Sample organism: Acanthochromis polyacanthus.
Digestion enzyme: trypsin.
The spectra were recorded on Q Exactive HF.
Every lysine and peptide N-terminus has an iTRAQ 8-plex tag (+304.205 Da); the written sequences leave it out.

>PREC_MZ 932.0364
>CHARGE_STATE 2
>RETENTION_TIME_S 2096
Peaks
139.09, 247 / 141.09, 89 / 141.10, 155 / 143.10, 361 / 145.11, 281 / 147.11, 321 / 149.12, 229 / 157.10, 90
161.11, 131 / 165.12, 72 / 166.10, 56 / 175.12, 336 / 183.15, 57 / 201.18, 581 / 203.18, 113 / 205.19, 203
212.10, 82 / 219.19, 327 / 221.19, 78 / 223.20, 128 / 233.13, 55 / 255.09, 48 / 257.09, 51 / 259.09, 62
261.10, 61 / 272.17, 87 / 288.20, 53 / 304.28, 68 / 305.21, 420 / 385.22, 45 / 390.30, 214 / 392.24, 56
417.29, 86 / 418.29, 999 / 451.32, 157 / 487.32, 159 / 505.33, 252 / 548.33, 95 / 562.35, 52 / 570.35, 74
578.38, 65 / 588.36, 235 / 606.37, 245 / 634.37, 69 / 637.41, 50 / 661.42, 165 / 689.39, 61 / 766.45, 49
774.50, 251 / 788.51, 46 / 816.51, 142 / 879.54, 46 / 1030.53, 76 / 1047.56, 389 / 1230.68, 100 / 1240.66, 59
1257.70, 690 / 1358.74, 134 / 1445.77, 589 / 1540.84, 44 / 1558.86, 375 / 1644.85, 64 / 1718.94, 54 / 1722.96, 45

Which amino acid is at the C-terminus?
Arginine [R].

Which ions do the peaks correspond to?
175.12 [y1 +R] | 288.20 [y2 +L] | 689.39 [y6] | 1047.56 [y9 +PNF] | 1257.70 [y11 +PL] | 1358.74 [y12 +T] | 1445.77 [y13 +S] | 418.29 [b1 +I] | 505.33 [b2 +S] | 606.37 [b3 +T] | 816.51 [b5 +PL] | 385.22 [y3-NH3] | 1030.53 [y9-NH3] | 1240.66 [y11-NH3] | 487.32 [b2-H2O] | 588.36 [b3-H2O] | 390.30 [a1] | 578.38 [a3] | 212.10 [int(PN)] | 305.21 [intact tag]

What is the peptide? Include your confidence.
ISTPLPNFSSLNLR (near certain)

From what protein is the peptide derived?
Vimentin like (A0A3Q1F4H9), residues 402 to 415.

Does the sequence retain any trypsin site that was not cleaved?
None present.

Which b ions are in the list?
b1, b2, b3 and b5.